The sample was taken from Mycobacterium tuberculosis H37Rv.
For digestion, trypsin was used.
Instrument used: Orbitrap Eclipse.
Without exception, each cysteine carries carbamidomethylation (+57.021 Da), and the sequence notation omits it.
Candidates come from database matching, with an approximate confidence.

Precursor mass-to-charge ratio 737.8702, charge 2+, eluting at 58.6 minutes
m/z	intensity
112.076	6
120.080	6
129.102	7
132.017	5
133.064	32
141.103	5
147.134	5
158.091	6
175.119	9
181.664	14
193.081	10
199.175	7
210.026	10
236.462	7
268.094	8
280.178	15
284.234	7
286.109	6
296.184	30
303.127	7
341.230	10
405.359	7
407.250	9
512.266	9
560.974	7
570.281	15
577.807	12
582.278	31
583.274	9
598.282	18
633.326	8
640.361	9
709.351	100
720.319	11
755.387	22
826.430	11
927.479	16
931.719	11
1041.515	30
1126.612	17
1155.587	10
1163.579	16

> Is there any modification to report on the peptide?
Nope.

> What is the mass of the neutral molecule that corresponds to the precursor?
The m/z less the proton mass (1.00728), all multiplied by 2, is 1473.726 Da.

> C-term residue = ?
S, that is, serine.

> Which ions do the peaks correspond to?
y2 193.081
y3-H2O 303.127
b3 341.230
b11²⁺ 577.807
b12-NH3²⁺ 633.326
b6 640.361
b7 755.387
b8 826.430
b9 927.479
b10 1041.515

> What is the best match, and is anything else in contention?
{"ALRPAMDATNLQSS": "99%"}

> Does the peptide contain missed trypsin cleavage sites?
Missed cleavages: none.

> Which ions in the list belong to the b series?
b3, b6, b7, b8, b9, b10 and b11.

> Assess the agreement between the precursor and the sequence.
With a calculated m/z of 737.8696, the error comes to +0.9 ppm.

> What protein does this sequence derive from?
Probable conserved lipoprotein LppY (lppY, O53246), residues 308 to 321.